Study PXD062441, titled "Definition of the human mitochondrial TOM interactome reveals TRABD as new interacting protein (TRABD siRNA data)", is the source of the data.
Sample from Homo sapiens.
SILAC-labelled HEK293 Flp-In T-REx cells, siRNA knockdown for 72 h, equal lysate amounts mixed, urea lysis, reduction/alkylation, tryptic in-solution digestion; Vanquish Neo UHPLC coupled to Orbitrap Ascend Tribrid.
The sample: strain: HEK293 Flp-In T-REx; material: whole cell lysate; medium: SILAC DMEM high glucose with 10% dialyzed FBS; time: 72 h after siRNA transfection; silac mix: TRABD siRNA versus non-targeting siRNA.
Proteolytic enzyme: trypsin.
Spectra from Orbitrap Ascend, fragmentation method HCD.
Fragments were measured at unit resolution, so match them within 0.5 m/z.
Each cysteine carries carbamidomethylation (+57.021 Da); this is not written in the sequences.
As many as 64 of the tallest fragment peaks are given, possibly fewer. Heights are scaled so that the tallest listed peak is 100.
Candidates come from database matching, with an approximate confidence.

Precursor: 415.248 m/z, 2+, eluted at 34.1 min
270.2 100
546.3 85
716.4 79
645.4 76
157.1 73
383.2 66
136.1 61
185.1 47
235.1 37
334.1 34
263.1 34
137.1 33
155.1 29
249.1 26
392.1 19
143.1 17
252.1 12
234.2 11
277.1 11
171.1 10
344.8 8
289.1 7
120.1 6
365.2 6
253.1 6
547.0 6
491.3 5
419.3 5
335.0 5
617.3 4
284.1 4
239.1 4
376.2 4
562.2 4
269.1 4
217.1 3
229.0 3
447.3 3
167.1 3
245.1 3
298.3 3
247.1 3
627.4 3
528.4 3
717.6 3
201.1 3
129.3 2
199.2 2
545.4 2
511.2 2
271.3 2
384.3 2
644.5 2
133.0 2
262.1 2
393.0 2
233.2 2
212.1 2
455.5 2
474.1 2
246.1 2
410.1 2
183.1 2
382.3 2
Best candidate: LAVYIDK(+8) - 99%
Modifications: a heavy SILAC label on K7
Elemental formula: C33[13C]6H64N6[15N]2O11
Calculated mass: 828.4837 Da
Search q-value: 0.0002
Assignments: y1 = 155.1 | y2 = 270.2 | y3 = 383.2 | y4 = 546.3 | y5 = 645.4 | y6 = 716.4 | b2 = 185.1 | b3 = 284.1 | b4 = 447.3 | y2-H2O = 252.1 | y3-H2O = 365.2 | y5-H2O = 627.4 | b2-H2O = 167.1 | a2 = 157.1 | a4 = 419.3 | imm. Y = 136.1 | y3 M+1 = 384.3